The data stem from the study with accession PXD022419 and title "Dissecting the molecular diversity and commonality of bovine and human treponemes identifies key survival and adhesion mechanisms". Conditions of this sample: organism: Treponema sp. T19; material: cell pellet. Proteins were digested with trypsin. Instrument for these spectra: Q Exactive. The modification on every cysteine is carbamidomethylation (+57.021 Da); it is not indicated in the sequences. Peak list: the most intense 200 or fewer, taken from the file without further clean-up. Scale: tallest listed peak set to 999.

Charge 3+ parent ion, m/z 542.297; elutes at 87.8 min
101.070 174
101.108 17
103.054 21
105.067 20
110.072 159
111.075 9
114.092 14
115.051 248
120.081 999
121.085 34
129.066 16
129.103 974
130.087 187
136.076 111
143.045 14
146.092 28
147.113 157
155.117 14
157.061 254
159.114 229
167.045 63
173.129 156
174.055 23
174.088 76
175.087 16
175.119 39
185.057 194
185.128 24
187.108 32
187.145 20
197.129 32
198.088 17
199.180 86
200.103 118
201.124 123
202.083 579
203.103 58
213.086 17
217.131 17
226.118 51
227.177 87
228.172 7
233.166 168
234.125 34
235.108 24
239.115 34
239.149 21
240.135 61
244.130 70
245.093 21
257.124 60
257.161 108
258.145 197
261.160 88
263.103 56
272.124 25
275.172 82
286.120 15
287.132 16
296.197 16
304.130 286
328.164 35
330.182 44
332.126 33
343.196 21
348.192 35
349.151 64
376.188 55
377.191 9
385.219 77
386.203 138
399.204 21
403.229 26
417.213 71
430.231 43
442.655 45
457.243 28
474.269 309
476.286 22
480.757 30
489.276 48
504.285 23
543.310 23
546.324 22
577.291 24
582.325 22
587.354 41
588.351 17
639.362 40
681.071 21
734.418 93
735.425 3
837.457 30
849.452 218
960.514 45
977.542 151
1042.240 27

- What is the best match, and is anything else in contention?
  SNFLSVKDFIAQQK (99%)

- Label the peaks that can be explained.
  y1 +K	147.113
y2 +Q	275.172
y3 +Q	403.229
y4 +A	474.269
y5 +I	587.354
y6 +F	734.418
y7 +D	849.452
y8 +K	977.542
y8^2	489.276
y10^2 +SV	582.325
b2 +SN	202.083
b3 +F	349.151
y1-H2O	129.103
y1-NH3	130.087
y2-H2O	257.161
y2-NH3	258.145
y3-H2O	385.219
y3-NH3	386.203
y4-NH3	457.243
y8-NH3	960.514
y8-NH3^2	480.757
b2-NH3	185.057
b3-NH3	332.126
a2	174.088
SV-CO internal	159.114
LS-CO internal	173.129
IA internal	185.128
SV internal	187.108
AQ internal	200.103
LS internal	201.124
VK internal	228.172
FL-CO internal	233.166
DF-CO internal	235.108
KD internal	244.130
QQ internal	257.124
FL internal	261.160
DF internal	263.103
AQQ internal	328.164
FLS-H2O internal	330.182
VKD internal	343.196
FLS internal	348.192
DFI internal	376.188
SVKD internal	430.231
KDFI internal	504.285
Q immonium	101.070
K immonium	101.108
F immonium	120.081
F immonium iso1	121.085
DFI internal iso1	377.191
y6 iso1	735.425

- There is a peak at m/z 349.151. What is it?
  The peak at m/z 349.151 is b3: the first 3 residues (SNF), charge 1+.